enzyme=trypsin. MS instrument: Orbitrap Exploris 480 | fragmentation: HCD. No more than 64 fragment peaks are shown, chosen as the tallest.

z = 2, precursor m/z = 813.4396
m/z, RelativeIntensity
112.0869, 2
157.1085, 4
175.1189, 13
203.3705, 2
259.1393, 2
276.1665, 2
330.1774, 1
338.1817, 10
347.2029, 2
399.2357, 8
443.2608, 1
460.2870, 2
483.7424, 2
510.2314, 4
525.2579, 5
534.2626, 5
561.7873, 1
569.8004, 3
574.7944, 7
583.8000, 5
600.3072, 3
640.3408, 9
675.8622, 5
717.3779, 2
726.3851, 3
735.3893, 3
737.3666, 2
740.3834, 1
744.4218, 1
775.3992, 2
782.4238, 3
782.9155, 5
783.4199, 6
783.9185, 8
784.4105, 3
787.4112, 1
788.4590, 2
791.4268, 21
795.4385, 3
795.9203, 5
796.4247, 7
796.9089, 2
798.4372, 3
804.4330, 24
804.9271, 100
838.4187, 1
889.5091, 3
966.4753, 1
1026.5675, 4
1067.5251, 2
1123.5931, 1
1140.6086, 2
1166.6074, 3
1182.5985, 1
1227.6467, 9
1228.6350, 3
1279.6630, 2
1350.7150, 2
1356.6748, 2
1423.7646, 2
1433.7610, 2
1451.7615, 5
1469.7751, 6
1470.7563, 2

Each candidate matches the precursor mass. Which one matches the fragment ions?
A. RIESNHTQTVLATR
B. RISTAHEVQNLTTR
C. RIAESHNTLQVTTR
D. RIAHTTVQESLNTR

(A)
Per candidate, the matched b and y ions number 28 for A, 9 for B, 9 for C and 11 for D.

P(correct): 0.99
Peaks accounted for: 112.0869 = immonium R-NH3; 157.1085 = y1-H2O+; 175.1189 = y1+; 259.1393 = y2-NH3+; 276.1665 = y2+; 330.1774 = y3-NH3+; 347.2029 = y3+; 399.2357 = b3+; 443.2608 = y4-NH3+; 460.2870 = y4+; 483.7424 = b8++; 525.2579 = b9-H2O++; 534.2626 = b9++; 574.7944 = b10-H2O++; 583.8000 = b10++; 600.3072 = b5+; 640.3408 = b11++; 675.8622 = b12++; 717.3779 = b13-H2O++; 726.3851 = b13++; 735.3893 = y13++; 737.3666 = b6+; 788.4590 = y7+; 804.4330 = prec-H2O++; 804.9271 = prec-NH3++; 838.4187 = b7+; 889.5091 = y8+; 966.4753 = b8+; 1026.5675 = y9+; 1067.5251 = b9+; 1123.5931 = y10-NH3+; 1140.6086 = y10+; 1166.6074 = b10+; 1227.6467 = y11+; 1279.6630 = b11+; 1350.7150 = b12+; 1356.6748 = y12+; 1423.7646 = a13+; 1433.7610 = b13-H2O+; 1451.7615 = b13+; 1469.7751 = y13+